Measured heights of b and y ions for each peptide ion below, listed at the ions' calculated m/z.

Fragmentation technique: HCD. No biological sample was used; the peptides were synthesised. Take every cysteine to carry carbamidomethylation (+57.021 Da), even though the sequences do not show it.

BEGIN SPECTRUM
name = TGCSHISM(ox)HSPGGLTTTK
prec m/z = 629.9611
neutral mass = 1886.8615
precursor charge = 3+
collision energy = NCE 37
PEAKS
890.3495[2112] (b8) | 861.4677[1686] (y9) | 774.4356[10000] (y8) | 743.3141[562] (b7) | 677.3828[2123] (y7)
663.2717[491] (b13^2) | 656.2820[1805] (b6) | 557.7239[1874] (b10^2) | 543.1980[1735] (b5) | 514.2078[713] (b9^2)
450.2558[1674] (y4) | 387.7214[2915] (y8^2) | 349.2082[1359] (y3) | 319.1071[625] (b3) | 248.1605[791] (y2)
159.0764[1404] (b2) | 147.1128[2126] (y1)
END SPECTRUM

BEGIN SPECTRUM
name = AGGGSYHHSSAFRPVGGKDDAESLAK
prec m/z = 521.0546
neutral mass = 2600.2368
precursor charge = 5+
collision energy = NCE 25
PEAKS
848.3996[1064] (y8) | 806.0595[516] (y23^3) | 795.3720[376] (b24^3) | 787.0524[331] (y22^3) | 758.0417[717] (y21^3)
757.6773[291] (b23^3) | 733.3727[1268] (y7) | 703.6873[1030] (y20^3) | 661.9734[558] (b20^3) | 658.0009[3411] (y19^3)
643.8329[906] (y13^2) | 618.3457[2085] (y6) | 612.3146[4170] (y18^3) | 585.2888[502] (b18^3) | 583.3040[1522] (y17^3)
554.2933[467] (y16^3) | 547.3086[1005] (y5) | 545.7724[282] (y11^2) | 542.5905[983] (b17^3) | 517.2617[704] (y10^2)
488.7509[238] (y9^2) | 471.1967[216] (b10^2) | 429.5577[286] (y13^3) | 427.6806[261] (b9^2) | 418.2660[1138] (y4)
384.1646[735] (b8^2) | 331.2340[202] (y3) | 330.1408[184] (b5) | 243.1088[305] (b4) | 218.1499[778] (y2)
186.0873[1467] (b3) | 147.1128[1879] (y1) | 129.0659[10000] (b2)
END SPECTRUM

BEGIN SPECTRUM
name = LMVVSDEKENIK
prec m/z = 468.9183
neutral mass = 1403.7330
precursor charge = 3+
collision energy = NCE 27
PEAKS
1145.5507[104] (b10) | 1061.5474[979] (y9) | 962.4789[3796] (y8) | 875.4469[616] (y7) | 760.4199[443] (y6)
646.3317[4392] (y11^2) | 631.3774[321] (y5) | 580.8115[10000] (y10^2) | 531.2773[4617] (y9^2) | 503.2824[428] (y4)
481.7431[3337] (y8^2) | 438.2271[321] (y7^2) | 380.7136[591] (y6^2) | 374.2398[245] (y3) | 344.2002[294] (b3)
260.1969[162] (y2) | 245.1318[1930] (b2) | 147.1128[754] (y1)
END SPECTRUM